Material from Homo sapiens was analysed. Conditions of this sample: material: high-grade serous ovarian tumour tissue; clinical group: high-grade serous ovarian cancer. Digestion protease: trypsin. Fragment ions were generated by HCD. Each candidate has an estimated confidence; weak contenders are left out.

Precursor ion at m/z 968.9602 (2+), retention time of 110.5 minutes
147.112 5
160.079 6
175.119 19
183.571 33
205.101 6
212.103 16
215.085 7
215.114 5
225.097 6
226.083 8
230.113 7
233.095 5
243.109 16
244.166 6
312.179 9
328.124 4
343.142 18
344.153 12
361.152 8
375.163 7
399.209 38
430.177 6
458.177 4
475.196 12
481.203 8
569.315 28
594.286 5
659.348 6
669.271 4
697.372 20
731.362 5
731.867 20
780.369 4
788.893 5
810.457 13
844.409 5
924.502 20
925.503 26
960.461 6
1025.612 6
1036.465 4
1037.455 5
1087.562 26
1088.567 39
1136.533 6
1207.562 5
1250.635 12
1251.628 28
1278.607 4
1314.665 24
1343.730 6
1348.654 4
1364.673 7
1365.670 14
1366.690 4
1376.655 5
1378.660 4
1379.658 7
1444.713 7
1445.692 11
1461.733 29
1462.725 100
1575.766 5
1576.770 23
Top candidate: MTQNPNYYNLQGISHR as its M+1 isotope (confidence 90%)
PTMs: none
Molecular formula: C83H126N26O26S
Calculated mass: 1934.9057 Da
Explained intensity: 66%
Bond coverage: 13 of 15
Species: Homo sapiens
Precursor neutral mass: 1935.906 Da (M+1 peak)
Matched peaks: 175.119 -> y1, 312.179 -> y2, 399.209 -> y3, 569.315 -> y5, 697.372 -> y6, 810.457 -> y7, 924.502 -> y8, 1087.562 -> y9, 1250.635 -> y10, 1364.673 -> y11, 1461.733 -> y12, 731.362 -> y12++, 1575.766 -> y13, 233.095 -> b2, 361.152 -> b3, 475.196 -> b4, 215.085 -> b2-H2O, 343.142 -> b3-H2O, 669.271 -> b6-NH3, 205.101 -> a2, 375.163 -> internal PNY, 731.867 -> y12++ iso1, 925.503 -> y8 iso1, 1088.567 -> y9 iso1, 1251.628 -> y10 iso1, 1365.670 -> y11 iso1, 1462.725 -> y12 iso1, 1576.770 -> y13 iso1